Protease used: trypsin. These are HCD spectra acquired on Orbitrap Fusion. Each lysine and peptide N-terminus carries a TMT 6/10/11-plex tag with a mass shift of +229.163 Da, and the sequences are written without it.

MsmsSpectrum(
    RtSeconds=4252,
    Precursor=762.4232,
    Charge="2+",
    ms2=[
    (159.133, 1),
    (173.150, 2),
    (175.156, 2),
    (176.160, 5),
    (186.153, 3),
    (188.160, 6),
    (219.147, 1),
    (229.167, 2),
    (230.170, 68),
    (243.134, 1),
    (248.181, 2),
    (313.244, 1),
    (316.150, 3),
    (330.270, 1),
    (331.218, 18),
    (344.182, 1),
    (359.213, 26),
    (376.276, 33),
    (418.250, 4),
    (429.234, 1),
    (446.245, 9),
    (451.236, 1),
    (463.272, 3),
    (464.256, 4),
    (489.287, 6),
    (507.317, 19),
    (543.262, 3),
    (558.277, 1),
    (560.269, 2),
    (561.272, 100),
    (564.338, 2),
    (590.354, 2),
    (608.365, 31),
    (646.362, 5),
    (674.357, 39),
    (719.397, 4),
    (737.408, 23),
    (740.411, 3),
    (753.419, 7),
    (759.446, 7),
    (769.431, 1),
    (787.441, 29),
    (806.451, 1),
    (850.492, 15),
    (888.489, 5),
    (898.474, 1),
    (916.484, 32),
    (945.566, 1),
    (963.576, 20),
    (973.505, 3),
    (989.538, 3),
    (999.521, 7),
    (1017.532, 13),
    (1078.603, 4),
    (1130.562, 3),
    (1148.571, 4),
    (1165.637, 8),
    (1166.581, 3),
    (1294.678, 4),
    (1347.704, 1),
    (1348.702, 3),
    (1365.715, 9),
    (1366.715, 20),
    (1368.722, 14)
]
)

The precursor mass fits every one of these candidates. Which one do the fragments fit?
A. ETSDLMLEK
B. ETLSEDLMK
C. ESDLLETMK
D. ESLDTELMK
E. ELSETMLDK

Pick C, ESDLLETMK. Ion types: b and y; matched: 5 for A, 6 for B, 16 for C, 10 for D and 4 for E.

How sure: near certain
Ions assigned:
ion	m/z
y1	376.276
y2	507.317
y3	608.365
y4	737.408
y5	850.492
y6	963.576
y7	1078.603
y8	1165.637
b1	359.213
b2	446.245
b3	561.272
b4	674.357
b5	787.441
b6	916.484
b7	1017.532
b8	1148.571
y3-H2O	590.354
y4-H2O	719.397
y6-H2O	945.566
b3-H2O	543.262
b5-H2O	769.431
b6-H2O	898.474
b7-H2O	999.521
b8-H2O	1130.562
a1	331.218
a2	418.250
a4	646.362
a5	759.446
a6	888.489
a7	989.538
p-H2O++	753.419
int. LE	243.134
int. SDL	316.150
int. LET	344.182
int. SDLL	429.234
cleaved tag	230.170